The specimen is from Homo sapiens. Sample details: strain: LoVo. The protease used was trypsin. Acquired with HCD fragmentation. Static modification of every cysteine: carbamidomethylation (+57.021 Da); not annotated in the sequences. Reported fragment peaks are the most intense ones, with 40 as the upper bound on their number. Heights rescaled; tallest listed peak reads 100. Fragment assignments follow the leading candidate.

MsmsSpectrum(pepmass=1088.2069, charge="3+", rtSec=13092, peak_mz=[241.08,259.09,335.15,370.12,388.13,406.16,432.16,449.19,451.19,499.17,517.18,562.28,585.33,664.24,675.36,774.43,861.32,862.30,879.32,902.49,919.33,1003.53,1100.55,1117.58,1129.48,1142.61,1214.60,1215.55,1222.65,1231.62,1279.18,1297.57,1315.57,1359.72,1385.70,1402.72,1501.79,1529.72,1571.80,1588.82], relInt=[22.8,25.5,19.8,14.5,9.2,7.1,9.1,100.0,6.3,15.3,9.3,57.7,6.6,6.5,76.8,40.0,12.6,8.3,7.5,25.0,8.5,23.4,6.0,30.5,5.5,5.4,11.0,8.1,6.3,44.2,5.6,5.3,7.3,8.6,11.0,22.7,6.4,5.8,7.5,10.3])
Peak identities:
mz,ion
335.15,y2 +CR
449.19,y3 +N
562.28,y4 +I
675.36,y5 +L
774.43,y6 +V
902.49,y7 +Q
1003.53,y8 +T
1117.58,y9 +N
1231.62,y10 +N
1402.72,y11 +K(carb)
1501.79,y12 +V
1588.82,y13 +S
259.09,b2 +EE
388.13,b3 +E
517.18,b4 +E
664.24,b5 +F
432.16,y3-NH3
1100.55,y9-NH3
1214.60,y10-NH3
1385.70,y11-NH3
1571.80,y13-NH3
241.08,b2-H2O
370.12,b3-H2O
499.17,b4-H2O
861.32,b7-H2O
862.30,b7-NH3
919.33,b8-NH3
1315.57,b12-NH3
406.16,internal-EEF
Possible identities:
1) EEEEFNTGPLSVLTQSVK(carb)NNTQVLINCR 99%
PTMs: carbamylation on K18 | Chemical formula: C137H224N40O50S | Calculated mass: 3261.5936 Da | Share of listed intensity explained: 90% | Bonds covered: 16 of 27 | Organism: Homo sapiens | Measured neutral mass: 3261.599 Da | Order taken from the database: N6-Q15, C27-R28